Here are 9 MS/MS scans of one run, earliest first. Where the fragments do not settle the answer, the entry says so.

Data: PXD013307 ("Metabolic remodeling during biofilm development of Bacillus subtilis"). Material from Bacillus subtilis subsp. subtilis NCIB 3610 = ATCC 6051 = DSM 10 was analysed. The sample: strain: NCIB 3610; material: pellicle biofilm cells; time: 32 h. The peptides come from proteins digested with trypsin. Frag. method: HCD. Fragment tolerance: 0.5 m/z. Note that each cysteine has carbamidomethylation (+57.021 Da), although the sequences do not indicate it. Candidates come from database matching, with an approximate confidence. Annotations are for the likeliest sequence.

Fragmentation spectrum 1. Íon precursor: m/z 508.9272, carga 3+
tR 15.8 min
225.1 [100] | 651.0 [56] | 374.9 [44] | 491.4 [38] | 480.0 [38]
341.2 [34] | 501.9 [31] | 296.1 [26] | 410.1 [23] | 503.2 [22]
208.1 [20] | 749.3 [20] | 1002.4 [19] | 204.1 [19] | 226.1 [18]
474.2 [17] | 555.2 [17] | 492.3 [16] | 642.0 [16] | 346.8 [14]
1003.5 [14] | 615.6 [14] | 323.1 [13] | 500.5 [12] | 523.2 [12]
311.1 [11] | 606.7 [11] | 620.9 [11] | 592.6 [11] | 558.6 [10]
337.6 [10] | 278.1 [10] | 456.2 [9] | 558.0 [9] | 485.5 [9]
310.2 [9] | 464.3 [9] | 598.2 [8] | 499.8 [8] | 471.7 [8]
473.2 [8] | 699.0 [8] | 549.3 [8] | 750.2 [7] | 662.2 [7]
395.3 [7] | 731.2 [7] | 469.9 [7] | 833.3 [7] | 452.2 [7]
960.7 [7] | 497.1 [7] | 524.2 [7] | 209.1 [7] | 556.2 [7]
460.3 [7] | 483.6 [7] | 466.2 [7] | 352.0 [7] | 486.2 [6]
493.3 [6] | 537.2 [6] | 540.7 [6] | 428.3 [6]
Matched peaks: y2+ +GK = 204.1, y3+ +H = 341.2, y4+ +D = 456.2, y5+ +V = 555.2, y6++ +H = 346.8, y7+ +G = 749.3, y7++ = 374.9, y9++ +T(-18.01)I = 473.2, y10+ +G = 1002.4, y10++ = 501.9, y11++ +I = 558.6, y12++ +N = 615.6, y13++ +A = 651.0, y14+++ +H = 480.0, b2+ +SH = 225.1, b3+ +A = 296.1, b4+ +N = 410.1, b5+ +I = 523.2, b9+ = 833.3, b10++ +H = 486.2, b12++ +VD = 592.6, y5-H2O+ = 537.2, y9-H2O++ = 464.3, y11-H2O++ = 549.3, y13-H2O++ = 642.0, b3-H2O+ or y5++ = 278.1, y3-H2O+ or b7-H2O++ = 323.1, precursor-H2O+++ = 503.2, y5+ M+1 = 556.2, y7+ M+1 = 750.2, y10+ M+1 = 1003.5
Candidates, best first:
1. SHANIGT(-18.01)IGHVDHGK (fairly confident)
Protein's organism: Bacillus subtilis

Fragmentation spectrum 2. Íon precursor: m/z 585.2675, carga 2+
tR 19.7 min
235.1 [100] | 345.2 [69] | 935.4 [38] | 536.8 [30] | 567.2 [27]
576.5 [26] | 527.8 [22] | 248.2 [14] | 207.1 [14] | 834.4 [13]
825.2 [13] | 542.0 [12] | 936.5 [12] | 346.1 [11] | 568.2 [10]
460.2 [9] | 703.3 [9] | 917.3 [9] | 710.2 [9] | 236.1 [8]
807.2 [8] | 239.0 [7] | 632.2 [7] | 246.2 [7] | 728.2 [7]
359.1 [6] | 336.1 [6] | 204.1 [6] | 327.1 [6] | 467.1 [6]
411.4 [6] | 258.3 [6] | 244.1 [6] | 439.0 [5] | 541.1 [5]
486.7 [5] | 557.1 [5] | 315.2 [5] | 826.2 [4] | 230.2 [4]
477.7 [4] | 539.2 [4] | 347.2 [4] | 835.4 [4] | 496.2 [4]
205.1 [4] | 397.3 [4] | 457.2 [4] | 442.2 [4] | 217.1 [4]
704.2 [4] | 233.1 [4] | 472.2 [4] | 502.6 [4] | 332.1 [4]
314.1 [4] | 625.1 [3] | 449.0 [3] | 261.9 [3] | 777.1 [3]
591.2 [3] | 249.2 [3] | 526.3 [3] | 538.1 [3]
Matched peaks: y2+ +TK = 248.2, y3+ +P = 345.2, y4+ +D = 460.2, y6+ +GD = 632.2, y7+ +A = 703.3, y8+ +M = 834.4, y9+ +T = 935.4, y10++ +H = 536.8, b2+ +PH = 235.1, b3+ +T = 336.1, b4+ +M = 467.1, b5+ +A = 538.1, b7+ +GD = 710.2, b8+ +D = 825.2, y2-H2O+ = 230.2, y3-H2O+ = 327.1, y4-H2O+ = 442.2, y5-H2O+ = 557.1, y9-H2O+ = 917.3, y10-H2O++ = 527.8, b2-H2O+ = 217.1, b8-H2O+ = 807.2, a2+ = 207.1, a6+ = 567.2, precursor-H2O++ = 576.5, y7+ M+1 = 704.2, b8+ M+1 = 826.2, y8+ M+1 = 835.4, y9+ M+1 = 936.5
Candidates, best first:
1. PHTMAGDDPTK (confident)
Protein's organism: Bacillus subtilis

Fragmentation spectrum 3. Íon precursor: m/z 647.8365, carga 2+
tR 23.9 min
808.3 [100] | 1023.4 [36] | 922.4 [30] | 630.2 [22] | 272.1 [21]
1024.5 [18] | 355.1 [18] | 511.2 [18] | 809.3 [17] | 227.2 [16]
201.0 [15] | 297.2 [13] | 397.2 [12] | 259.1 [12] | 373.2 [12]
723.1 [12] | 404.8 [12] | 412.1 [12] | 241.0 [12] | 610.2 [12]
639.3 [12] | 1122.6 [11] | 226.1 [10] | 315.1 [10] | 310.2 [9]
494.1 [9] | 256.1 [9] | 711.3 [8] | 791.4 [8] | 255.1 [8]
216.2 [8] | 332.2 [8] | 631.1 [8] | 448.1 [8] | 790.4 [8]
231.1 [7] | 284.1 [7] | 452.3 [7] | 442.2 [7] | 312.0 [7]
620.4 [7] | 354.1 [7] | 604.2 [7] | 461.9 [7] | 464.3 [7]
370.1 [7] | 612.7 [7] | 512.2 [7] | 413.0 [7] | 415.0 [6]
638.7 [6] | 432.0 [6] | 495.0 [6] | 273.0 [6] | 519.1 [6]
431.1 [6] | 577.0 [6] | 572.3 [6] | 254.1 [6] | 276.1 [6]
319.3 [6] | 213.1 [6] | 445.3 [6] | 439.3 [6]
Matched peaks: y2+ +YK = 310.2, y3+ +S = 397.2, y4+ +N = 511.2, y5+ +V = 610.2, y6+ +T = 711.3, y7+ +P = 808.3, y7++ = 404.8, y8+ +N = 922.4, y9+ +T = 1023.4, y10+ +V = 1122.6, b3+ +TAV = 272.1, b4+ +T = 373.2, y4-NH3+ = 494.1, y7-H2O+ = 790.4, y7-NH3+ = 791.4, b3-H2O+ = 254.1, b3-NH3+ = 255.1, b4-H2O+ = 355.1, y7+ M+1 = 809.3, y9+ M+1 = 1024.5
Candidates, best first:
1. TAVTNPTVNSYK (confident)
Protein's organism: Bacillus subtilis

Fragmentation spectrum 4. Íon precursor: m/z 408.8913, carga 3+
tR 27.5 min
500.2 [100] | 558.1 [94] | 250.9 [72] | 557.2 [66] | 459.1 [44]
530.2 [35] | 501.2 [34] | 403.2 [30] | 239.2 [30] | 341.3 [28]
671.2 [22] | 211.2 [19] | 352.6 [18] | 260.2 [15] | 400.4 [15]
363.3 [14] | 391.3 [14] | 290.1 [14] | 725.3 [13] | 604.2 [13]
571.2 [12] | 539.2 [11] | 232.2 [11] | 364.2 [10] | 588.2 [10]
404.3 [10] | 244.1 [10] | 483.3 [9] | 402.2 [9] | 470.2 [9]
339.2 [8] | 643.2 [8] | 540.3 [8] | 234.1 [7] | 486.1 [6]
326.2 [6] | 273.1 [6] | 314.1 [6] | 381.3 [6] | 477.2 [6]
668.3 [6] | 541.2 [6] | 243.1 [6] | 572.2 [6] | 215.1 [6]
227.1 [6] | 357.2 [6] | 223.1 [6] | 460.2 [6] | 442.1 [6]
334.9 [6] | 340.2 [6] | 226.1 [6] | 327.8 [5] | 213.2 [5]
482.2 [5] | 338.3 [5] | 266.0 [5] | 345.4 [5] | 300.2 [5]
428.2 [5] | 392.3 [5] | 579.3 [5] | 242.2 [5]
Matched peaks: y2+ +DR = 290.1, y3+ +I = 403.2, y4+ +P = 500.2, y4++ = 250.9, y5+ +A = 571.2, y6+ +P = 668.3, b2+ +N(+0.98)K = 244.1, b3+ +L = 357.2, b4+ +E = 486.1, b5+ +A = 557.2, b7+ +PA = 725.3, b7++ = 363.3, b5-H2O+ = 539.2, b9-H2O++ = 459.1, y3+ M+1 = 404.3, y4+ M+1 = 501.2, y5+ M+1 = 572.2
Candidates, best first:
1. N(+0.98)KLEAPAPIDR (fairly confident)
Protein's organism: Bacillus subtilis

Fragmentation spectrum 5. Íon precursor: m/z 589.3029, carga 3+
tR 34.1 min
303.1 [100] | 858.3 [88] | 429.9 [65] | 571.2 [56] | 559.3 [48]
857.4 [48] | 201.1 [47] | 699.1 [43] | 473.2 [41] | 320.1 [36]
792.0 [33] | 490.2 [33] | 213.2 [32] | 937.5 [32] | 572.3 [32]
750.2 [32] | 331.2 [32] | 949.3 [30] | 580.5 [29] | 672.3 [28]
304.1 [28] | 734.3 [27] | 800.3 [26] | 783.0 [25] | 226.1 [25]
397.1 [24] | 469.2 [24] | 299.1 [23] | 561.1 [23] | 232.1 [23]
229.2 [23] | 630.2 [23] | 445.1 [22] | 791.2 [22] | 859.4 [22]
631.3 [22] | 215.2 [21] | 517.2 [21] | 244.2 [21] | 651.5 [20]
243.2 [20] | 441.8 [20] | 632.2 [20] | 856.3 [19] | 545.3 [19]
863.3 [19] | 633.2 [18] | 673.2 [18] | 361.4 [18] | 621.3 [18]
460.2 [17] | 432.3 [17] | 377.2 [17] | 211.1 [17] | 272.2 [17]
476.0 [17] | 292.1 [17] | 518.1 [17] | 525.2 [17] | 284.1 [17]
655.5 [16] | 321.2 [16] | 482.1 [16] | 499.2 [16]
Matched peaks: y2+ +GR = 232.1, y3+ +V = 331.2, y5+ +EV = 559.3, y6+ +I = 672.3, y7+ +Q = 800.3, y8+ +H = 937.5, y8++ = 469.2, y11++ +ENE = 655.5, y12++ +S = 699.1, y13++ +A = 734.3, y13+++ = 490.2, y14++ +N = 791.2, b3+ +AIN = 299.1
Candidates, best first:
1. AINASENEHQIEVVGR (confident)
Protein's organism: Bacillus subtilis

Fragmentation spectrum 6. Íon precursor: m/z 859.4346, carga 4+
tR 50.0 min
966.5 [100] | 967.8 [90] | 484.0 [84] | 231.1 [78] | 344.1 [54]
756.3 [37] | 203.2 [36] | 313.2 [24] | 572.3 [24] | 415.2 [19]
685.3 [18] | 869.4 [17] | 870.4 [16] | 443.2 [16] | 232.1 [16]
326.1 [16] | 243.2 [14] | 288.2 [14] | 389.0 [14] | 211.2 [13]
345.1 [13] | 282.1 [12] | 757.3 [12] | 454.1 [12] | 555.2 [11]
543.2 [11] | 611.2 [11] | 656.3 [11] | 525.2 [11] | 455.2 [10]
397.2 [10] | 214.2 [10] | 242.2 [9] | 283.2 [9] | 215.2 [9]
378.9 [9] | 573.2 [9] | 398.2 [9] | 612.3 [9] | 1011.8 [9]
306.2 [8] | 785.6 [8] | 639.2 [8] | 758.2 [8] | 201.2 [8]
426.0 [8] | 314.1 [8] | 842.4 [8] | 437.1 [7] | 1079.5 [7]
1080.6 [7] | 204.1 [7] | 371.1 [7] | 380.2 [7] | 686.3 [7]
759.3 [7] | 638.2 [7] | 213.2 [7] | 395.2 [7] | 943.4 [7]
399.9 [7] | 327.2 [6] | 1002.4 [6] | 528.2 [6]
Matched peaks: y2+ +MR = 306.2, y3+ +H = 443.2, y4+ +E = 572.3, y5+ +I = 685.3, y6+ +A = 756.3, y6++ = 378.9, y8+ +PL = 966.5, y8++ = 484.0, y9+ +I = 1079.5, y18++ = 1011.8, b2+ +TE = 231.1, b3+ +L = 344.1, b4+ +A = 415.2, b5+ +Q = 543.2, b6+ +L = 656.3, y2-H2O+ = 288.2, y4-NH3+ = 555.2, b3-H2O+ = 326.1, b4-H2O+ = 397.2, b5-H2O+ = 525.2, b6-H2O+ = 638.2, a2+ = 203.2, y4+ M+1 = 573.2, y5+ M+1 = 686.3, y6+ M+1 = 757.3
Candidates, best first:
1. TELAQLETLDNGKPINETTN(+0.98)GDIPLAIEHMR (doubtful)
2. TELAQLETLDN(+0.98)GKPINETTNGDIPLAIEHMR (doubtful)
3. TELAQLETLDNGKPIN(+0.98)ETTNGDIPLAIEHMR (doubtful)
The doubt is over which residue is modified.

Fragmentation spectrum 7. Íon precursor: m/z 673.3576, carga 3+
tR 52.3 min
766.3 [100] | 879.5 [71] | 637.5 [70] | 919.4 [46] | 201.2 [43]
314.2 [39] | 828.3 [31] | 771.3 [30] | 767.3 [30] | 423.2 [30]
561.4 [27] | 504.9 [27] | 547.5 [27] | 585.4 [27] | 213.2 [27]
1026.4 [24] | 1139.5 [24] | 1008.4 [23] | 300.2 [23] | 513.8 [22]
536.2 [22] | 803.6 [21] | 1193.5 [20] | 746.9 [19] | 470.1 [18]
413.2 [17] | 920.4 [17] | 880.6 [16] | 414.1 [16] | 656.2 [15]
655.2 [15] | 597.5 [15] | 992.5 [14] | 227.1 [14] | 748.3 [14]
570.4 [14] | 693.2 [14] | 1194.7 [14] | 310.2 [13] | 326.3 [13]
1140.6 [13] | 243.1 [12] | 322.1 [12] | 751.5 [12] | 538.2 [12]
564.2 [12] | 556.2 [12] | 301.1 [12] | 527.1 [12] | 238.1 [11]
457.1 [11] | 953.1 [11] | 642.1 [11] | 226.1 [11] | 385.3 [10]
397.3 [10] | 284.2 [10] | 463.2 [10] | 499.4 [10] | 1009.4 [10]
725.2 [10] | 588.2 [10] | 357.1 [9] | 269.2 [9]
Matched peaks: y2+ +FR = 322.1, y3+ +T = 423.2, y4+ +L = 536.2, y5+ +T = 637.5, y6+ +E = 766.3, y7+ +I = 879.5, y8+ +L = 992.5, y9++ +T = 547.5, b3+ +ERA = 357.1, b7+ = 771.3, b8+ +G = 828.3, b9++ +P = 463.2, b10+ +T = 1026.4, b10++ = 513.8, b11+ +L = 1139.5, b11++ = 570.4, y6-H2O+ = 748.3, b11-H2O++ = 561.4, y6+ M+1 = 767.3, y7+ M+1 = 880.6, b11+ M+1 = 1140.6
Candidates, best first:
1. ERAIN(+0.98)GEGPTLIETLTFR (fairly confident)
Protein's organism: Bacillus subtilis

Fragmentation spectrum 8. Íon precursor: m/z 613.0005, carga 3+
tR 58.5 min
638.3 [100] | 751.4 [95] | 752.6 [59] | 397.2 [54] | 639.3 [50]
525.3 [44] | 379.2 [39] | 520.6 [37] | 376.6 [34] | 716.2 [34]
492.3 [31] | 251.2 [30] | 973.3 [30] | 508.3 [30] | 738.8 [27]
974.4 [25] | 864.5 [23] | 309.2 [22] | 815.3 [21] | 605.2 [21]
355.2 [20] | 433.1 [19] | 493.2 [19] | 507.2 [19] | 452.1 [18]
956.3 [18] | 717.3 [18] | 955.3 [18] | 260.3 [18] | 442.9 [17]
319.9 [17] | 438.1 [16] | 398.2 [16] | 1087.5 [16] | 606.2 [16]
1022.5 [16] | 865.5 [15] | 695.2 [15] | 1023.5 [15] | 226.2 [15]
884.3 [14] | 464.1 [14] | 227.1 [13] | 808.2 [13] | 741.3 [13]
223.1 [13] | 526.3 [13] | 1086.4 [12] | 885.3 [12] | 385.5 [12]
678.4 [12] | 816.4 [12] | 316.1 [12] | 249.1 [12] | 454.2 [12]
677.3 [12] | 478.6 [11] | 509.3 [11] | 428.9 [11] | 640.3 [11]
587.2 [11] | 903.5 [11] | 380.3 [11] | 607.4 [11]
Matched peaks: y2+ +LK = 260.3, y3+ +H = 397.2, y4+ +Q = 525.3, y5+ +L = 638.3, y6+ +I = 751.4, y7+ +I = 864.5, y9+ +SA = 1022.5, y14+++ = 520.6, b5+ = 587.2, b6+ +E = 716.2, b7+ +V = 815.3, b8++ +S = 452.1, b9+ +A = 973.3, b10+ +I = 1086.4, y3-H2O+ = 379.2, y4-H2O+ = 507.2, y4-NH3+ = 508.3, b8-H2O+ = 884.3, b9-H2O+ = 955.3, a2+ = 251.2, y3-H2O+ M+1 = 380.3, y3+ M+1 = 398.2, y4-NH3+ M+1 = 509.3, y4+ M+1 = 526.3, y5+ M+1 = 639.3, b6+ M+1 = 717.3, y6+ M+1 = 752.6, b7+ M+1 = 816.4, y7+ M+1 = 865.5
Candidates, best first:
1. DYT(-18.01)PQEVSAIILQHLK (tentative)
2. D(-18.01)YTPQEVSAIILQHLK (doubtful)
3. DYTPQE(-18.01)VSAIILQHLK (doubtful)
4. DYTPQEVS(-18.01)AIILQHLK (doubtful)
The doubt is over which residue is modified.
Protein's organism: Bacillus subtilis

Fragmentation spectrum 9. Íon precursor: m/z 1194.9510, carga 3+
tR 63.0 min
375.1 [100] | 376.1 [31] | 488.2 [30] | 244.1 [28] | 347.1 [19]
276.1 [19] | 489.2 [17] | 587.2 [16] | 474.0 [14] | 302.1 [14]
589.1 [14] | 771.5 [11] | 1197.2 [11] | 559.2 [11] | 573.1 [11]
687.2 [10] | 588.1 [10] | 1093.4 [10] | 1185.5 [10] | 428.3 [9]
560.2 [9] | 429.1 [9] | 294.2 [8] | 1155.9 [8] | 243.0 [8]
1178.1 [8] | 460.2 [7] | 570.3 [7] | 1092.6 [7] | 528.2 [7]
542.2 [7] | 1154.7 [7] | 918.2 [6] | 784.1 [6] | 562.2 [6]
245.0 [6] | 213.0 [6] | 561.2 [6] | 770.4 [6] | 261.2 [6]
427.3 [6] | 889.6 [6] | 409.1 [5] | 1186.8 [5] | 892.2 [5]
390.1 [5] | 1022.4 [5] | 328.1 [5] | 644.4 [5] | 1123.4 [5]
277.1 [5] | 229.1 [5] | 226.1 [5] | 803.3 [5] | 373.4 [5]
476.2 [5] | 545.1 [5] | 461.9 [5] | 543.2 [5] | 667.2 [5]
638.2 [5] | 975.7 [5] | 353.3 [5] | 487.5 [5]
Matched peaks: y2+ +PK = 244.1, y6+ = 570.3, y8+ +SN = 771.5, y12+ = 1185.5, y22++ = 1154.7, b2+ +CD = 276.1, b3+ +V = 375.1, b4+ +I = 488.2, b5+ +V = 587.2, b5++ = 294.2, b8++ +VPY = 474.0, b19++ = 1093.4, y7-NH3+ = 667.2, a3+ = 347.1, a5+ = 559.2, b3+ M+1 = 376.1
Candidates, best first:
1. CDVIVVPYNITAEEVLQLKPDGIMLSNGPGDPK isolated at M+1 (fairly confident)
Protein's organism: Bacillus subtilis